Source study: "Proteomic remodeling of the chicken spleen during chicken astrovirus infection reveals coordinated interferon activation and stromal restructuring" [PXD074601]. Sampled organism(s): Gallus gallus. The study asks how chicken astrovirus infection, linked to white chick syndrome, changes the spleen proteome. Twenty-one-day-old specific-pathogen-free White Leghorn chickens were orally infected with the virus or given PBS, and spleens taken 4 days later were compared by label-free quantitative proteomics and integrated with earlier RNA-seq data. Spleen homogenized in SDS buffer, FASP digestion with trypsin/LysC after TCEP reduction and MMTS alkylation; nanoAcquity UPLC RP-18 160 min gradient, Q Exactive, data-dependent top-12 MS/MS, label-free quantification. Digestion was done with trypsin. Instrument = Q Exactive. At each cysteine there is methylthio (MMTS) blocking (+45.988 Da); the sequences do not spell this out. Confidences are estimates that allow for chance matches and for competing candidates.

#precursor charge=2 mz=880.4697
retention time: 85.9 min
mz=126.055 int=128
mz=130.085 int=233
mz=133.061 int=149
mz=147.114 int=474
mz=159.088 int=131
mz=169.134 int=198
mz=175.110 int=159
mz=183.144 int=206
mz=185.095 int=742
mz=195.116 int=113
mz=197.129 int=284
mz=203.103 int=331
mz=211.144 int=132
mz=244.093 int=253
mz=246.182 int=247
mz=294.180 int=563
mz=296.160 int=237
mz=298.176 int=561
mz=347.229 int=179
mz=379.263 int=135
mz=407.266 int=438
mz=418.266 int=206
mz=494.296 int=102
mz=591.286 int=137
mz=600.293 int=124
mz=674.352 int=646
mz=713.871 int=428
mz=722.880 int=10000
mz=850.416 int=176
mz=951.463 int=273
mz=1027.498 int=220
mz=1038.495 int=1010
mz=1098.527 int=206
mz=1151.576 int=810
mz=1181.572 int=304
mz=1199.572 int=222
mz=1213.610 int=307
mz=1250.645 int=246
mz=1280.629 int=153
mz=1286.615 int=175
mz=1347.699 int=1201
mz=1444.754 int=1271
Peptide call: TTLPPVLSTESSEATVK, 0.99
Calculated mass: 1758.9251 Da
Error: -0.1 ppm
Explained intensity: 84%
Bond coverage: 12 of 16
Neutral mass: 1758.925 Da
Fragment annotation: 130.085 = y_1-NH3 | 147.114 = y_1 | 169.134 = int. PV-CO | 175.110 = a_2 | 197.129 = int. PV | 203.103 = b_2 | 211.144 = int. LP | 246.182 = y_2 | 294.180 = int. PPV | 298.176 = b_3-H2O | 347.229 = y_3 | 407.266 = int. LPPV | 418.266 = y_4 | 494.296 = int. PPVLS | 674.352 = y_13++ | 713.871 = y_14-H2O++ | 722.880 = y_14++ | 850.416 = y_8 | 951.463 = y_9 | 1038.495 = y_10 | 1151.576 = y_11 | 1250.645 = y_12 | 1347.699 = y_13 | 1444.754 = y_14